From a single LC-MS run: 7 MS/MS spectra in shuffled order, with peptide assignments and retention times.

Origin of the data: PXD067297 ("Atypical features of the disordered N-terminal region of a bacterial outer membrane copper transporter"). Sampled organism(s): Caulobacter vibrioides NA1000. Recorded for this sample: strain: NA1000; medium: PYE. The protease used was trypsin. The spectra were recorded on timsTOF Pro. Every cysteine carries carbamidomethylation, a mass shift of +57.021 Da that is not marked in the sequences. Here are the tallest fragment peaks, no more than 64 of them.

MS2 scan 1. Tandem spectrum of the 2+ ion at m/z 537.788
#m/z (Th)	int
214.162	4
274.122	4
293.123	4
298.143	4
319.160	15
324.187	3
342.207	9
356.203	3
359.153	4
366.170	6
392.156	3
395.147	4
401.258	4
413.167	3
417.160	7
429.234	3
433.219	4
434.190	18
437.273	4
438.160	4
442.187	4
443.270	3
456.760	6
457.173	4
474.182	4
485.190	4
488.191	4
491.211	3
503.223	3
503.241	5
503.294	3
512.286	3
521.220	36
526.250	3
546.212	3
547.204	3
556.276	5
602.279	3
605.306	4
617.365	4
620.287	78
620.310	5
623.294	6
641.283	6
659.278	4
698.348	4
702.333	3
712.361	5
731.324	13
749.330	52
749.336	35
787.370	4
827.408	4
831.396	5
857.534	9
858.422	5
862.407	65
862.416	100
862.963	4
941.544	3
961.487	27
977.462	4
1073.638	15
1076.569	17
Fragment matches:
  319.160 y3
  366.170 y7-H2O++
  417.160 y4-NH3
  429.234 int IEVS
  434.190 y4
  437.273 b4-H2O
  521.220 y5
  602.279 y6-H2O
  620.287 y6
  731.324 y7-H2O
  749.330 y7
  862.416 y8
  961.487 y9
Potential peptides: {"IVIEVSDDGK": "99%"}
RT: 26.3 min

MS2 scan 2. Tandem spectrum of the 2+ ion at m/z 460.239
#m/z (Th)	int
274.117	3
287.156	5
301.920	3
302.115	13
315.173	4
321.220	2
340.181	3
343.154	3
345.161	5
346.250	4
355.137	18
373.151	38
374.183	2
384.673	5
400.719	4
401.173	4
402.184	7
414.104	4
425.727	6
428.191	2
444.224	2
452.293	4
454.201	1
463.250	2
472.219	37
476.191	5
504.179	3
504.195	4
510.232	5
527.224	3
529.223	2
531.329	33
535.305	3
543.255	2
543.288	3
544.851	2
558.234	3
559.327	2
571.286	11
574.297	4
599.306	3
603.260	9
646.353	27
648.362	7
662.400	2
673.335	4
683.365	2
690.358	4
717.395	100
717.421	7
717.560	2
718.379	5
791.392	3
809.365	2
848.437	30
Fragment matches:
  274.117 b3
  302.115 int DW
  315.173 y5-NH3++
  373.151 int ADW
  472.219 int ADWV
  504.195 int MADW
  531.329 y4
  646.353 y5
  717.395 y6
  848.437 y7
Potential peptides: {"AMADWVVK": "90%"}
RT: 32.3 min

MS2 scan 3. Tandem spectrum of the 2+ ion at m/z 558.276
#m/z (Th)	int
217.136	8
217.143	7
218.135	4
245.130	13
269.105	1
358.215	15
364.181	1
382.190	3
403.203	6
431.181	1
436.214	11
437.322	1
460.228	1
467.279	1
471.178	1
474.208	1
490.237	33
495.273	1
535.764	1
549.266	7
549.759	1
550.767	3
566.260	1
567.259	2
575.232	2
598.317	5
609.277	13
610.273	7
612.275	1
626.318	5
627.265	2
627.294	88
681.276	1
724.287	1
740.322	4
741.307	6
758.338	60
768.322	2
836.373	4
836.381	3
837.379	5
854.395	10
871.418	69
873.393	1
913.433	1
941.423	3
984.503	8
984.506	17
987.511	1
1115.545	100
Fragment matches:
  217.136 a2
  245.130 b2
  269.105 int MH
  358.215 b3
  382.190 int LMH
  403.203 y3
  436.214 y7++
  490.237 y4
  495.273 int LLMH
  549.266 p-H2O++
  549.759 p-NH3++
  598.317 a5
  610.273 y5-NH3
  626.318 b5
  627.294 y5
  740.322 y6-H2O
  741.307 y6-NH3
  758.338 y6
  854.395 y7-NH3
  871.418 y7
  913.433 a8
  941.423 b8
  984.503 y8
  1115.545 p
Potential peptides: {"MLLMHSNNR": "99%"}
RT: 19.1 min

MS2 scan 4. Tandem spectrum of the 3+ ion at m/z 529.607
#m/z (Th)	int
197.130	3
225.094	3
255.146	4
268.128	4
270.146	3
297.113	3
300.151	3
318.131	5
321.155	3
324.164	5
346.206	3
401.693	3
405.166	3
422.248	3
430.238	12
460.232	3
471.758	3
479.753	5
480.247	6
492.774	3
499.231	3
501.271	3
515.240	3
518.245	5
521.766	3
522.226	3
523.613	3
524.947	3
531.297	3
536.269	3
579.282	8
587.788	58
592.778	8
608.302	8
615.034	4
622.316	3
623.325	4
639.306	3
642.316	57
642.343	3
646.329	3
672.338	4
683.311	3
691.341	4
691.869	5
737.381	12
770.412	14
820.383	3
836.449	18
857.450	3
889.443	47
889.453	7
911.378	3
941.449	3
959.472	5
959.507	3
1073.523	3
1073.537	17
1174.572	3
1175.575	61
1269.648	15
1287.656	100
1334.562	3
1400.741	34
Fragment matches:
  255.146 y2-NH3
  300.151 b3
  318.131 int TDT
  430.238 y4
  479.753 y9++
  521.766 b10++
  579.282 b11++
  587.788 y11++
  642.316 y6
  691.869 y13-H2O++
  770.412 y7
  857.450 y8
  1073.523 y10
  1174.572 y11
  1269.648 y12-H2O
  1287.656 y12
  1400.741 y13
Potential peptides: {"GEIITDTSKPDGTPR": "99%"}
RT: 18.4 min

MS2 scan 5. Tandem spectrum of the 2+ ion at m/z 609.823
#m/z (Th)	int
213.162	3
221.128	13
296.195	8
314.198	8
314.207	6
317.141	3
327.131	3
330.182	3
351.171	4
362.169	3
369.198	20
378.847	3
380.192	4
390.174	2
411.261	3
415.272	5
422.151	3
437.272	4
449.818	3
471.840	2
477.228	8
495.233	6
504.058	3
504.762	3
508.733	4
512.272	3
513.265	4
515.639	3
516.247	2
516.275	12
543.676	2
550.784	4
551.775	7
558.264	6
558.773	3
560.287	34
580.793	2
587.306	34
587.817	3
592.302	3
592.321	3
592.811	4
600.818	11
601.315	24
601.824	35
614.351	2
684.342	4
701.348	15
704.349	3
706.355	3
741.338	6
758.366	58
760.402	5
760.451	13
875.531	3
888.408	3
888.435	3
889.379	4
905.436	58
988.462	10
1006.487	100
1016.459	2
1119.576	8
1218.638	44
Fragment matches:
  213.162 b2
  296.195 b3-H2O
  314.207 b3
  351.171 y6++
  369.198 y3
  390.174 int FGNA
  495.233 y9-NH3++
  516.275 y4
  551.775 y10-NH3++
  560.287 y10++
  587.306 y5
  600.818 p-H2O++
  601.315 p-NH3++
  701.348 y6
  741.338 y7-NH3
  758.366 y7
  888.408 y8-NH3
  905.436 y8
  988.462 y9-H2O
  1006.487 y9
  1119.576 y10
  1218.638 p
Potential peptides: {"VLTFGNAFHGR": "99%"}
RT: 31.2 min

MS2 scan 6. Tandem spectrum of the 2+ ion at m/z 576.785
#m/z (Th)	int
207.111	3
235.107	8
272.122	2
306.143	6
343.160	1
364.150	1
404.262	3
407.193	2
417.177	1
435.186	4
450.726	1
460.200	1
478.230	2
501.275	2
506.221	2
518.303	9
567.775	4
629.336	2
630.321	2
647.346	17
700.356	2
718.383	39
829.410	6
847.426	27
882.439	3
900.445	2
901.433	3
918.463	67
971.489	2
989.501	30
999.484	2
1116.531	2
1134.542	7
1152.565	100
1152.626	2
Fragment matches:
  207.111 a2
  235.107 b2
  272.122 int AAE
  306.143 b3
  343.160 int AAEA
  404.262 y3
  407.193 a4
  417.177 b4-H2O
  435.186 b4
  450.726 y8-H2O++
  478.230 a5
  501.275 y4-NH3
  506.221 b5
  518.303 y4
  567.775 p-H2O++
  629.336 y5-H2O
  630.321 y5-NH3
  647.346 y5
  718.383 y6
  829.410 y7-H2O
  847.426 y7
  900.445 y8-H2O
  901.433 y8-NH3
  918.463 y8
  971.489 y9-H2O
  989.501 y9
  1152.565 p
Potential peptides: {"YAAEAENTKR": "99%"}
RT: 8.7 min

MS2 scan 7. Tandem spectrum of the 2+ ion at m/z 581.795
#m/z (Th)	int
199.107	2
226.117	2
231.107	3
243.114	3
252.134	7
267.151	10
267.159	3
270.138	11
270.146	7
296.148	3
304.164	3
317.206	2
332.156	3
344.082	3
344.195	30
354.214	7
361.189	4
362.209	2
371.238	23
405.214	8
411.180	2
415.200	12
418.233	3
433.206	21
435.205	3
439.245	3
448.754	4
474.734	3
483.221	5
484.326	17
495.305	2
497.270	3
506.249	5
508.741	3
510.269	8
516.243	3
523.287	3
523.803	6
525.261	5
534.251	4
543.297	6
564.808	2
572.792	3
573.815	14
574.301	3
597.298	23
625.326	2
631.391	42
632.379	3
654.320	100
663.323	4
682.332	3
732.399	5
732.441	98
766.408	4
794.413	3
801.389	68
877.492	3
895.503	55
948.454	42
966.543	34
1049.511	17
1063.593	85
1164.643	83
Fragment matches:
  344.195 b3-H2O
  362.209 b3
  474.734 y8++
  510.269 y4
  516.243 y9-H2O++
  525.261 y9++
  572.792 p-H2O++
  597.298 y5
  654.320 y6
  801.389 y7
  948.454 y8
  1049.511 y9
Potential peptides: {"LTFFGSYTAR": "99%"}
RT: 38.9 min